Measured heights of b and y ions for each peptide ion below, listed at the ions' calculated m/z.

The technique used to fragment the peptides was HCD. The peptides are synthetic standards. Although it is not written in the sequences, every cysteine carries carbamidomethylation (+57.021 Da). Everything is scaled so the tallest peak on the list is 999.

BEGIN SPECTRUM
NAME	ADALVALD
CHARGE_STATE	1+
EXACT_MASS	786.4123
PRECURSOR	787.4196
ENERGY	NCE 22
M/Z,rel_int,label
318.166,40,y_3
371.193,160,b_4
417.234,90,y_4
470.261,529,b_5
530.318,60,y_5
541.298,749,b_6
601.356,80,y_6
654.382,999,b_7
END SPECTRUM

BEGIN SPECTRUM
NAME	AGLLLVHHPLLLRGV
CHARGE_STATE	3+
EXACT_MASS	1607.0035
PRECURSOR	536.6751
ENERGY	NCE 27
M/Z,rel_int,label
118.086,30,y_1
129.066,30,b_2
242.150,330,b_3
355.234,140,b_4
384.261,260,y_7^2
421.256,30,b_8^2
444.293,40,y_4
452.790,130,y_8^2
468.318,60,b_5
521.319,310,y_9^2
526.324,20,b_10^2
557.377,90,y_5
567.386,20,b_6
570.854,430,y_10^2
627.396,999,y_11^2
670.461,30,y_6
683.938,799,y_12^2
704.445,20,b_7
740.480,100,y_13^2
767.514,320,y_7
768.990,190,y_14^2
841.504,80,b_8
904.573,100,y_8
END SPECTRUM

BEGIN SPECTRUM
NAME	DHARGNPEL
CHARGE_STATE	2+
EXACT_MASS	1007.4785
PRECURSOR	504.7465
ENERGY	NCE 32
M/Z,rel_int,label
132.102,110,y_1
253.093,80,b_2
324.130,30,b_3
326.152,440,b_6^2
358.197,160,y_3
374.678,310,b_7^2
439.199,260,b_8^2
447.233,70,y_8^2
480.231,40,b_4
537.253,50,b_5
651.296,999,b_6
685.363,40,y_6
756.400,310,y_7
877.391,150,b_8
END SPECTRUM

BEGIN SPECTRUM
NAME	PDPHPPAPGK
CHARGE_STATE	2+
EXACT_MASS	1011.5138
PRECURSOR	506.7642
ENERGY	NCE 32
M/Z,rel_int,label
147.113,50,y_1
204.134,40,y_2
213.087,160,b_2
283.668,20,y_6^2
301.187,190,y_3
310.140,20,b_3
352.198,90,y_7^2
356.674,20,b_7^2
372.224,20,y_4
400.724,420,y_8^2
447.199,130,b_4
458.238,30,y_9^2
469.277,50,y_5
544.251,20,b_5
566.330,999,y_6
703.389,40,y_7
712.341,80,b_7
800.441,200,y_8
915.468,30,y_9
END SPECTRUM

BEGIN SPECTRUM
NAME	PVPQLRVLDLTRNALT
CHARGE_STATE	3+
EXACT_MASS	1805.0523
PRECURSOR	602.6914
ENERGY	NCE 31
M/Z,rel_int,label
120.066,30,y_1
197.128,160,b_2
692.917,20,y_12^2
756.946,30,y_13^2
788.462,40,y_7
805.473,999,y_14^2
855.007,30,y_15^2
END SPECTRUM

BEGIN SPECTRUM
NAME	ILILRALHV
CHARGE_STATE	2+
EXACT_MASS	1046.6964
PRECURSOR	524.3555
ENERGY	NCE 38
M/Z,rel_int,label
118.086,40,y_1
227.175,440,b_2
255.145,490,y_2
340.259,40,b_3
340.745,10,b_6^2
368.229,40,y_3
411.271,60,y_7^2
439.266,50,y_4
465.816,40,b_8^2
467.813,130,y_8^2
595.367,120,y_5
680.482,440,b_6
708.452,450,y_6
793.566,579,b_7
821.536,999,y_7
930.625,50,b_8
934.620,539,y_8
END SPECTRUM

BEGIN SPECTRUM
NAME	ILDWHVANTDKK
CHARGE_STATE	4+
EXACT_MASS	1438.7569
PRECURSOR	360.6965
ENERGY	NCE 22
M/Z,rel_int,label
138.108,60,y_2^2
147.113,60,y_1
227.175,80,b_2
246.145,30,y_4^2
275.208,210,y_2
303.166,20,y_5^2
304.835,30,y_8^3
338.685,30,y_6^2
342.202,30,b_3
366.861,160,y_9^3
388.219,80,y_7^2
390.235,50,y_3
405.204,639,y_10^3
442.898,999,y_11^3
456.749,380,y_8^2
491.282,120,y_4
549.788,529,y_9^2
605.325,110,y_5
607.302,949,y_10^2
676.362,120,y_6
775.431,90,y_7
912.490,10,y_8
END SPECTRUM

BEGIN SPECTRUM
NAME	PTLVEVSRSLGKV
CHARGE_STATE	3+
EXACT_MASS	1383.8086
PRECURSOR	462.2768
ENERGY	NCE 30
M/Z,rel_int,label
118.086,408,y_1
199.108,670,b_2
246.181,118,y_2
303.203,118,y_3
312.192,197,b_3
411.260,118,b_4
423.264,131,y_8^2
485.272,145,b_9^2
487.785,447,y_9^2
537.319,907,y_10^2
540.303,105,b_5
593.861,959,y_11^2
634.372,92,b_12^2
644.385,999,y_12^2
746.452,329,y_7
845.520,315,y_8
974.563,828,y_9
1073.631,289,y_10
END SPECTRUM

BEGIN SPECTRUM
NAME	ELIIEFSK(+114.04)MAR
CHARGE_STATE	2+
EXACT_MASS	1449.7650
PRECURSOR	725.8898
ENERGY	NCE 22
M/Z,rel_int,label
175.119,220,y_1
243.134,539,b_2
246.156,180,y_2
356.218,639,b_3
377.197,110,y_3
469.302,240,b_4
548.284,190,y_8^2
598.345,210,b_5
604.826,460,y_9^2
619.334,170,y_4
661.368,100,y_10^2
706.366,280,y_5
853.435,619,y_6
982.477,999,y_7
1095.562,759,y_8
1205.623,110,b_9
1208.646,210,y_9
1276.661,150,b_10
END SPECTRUM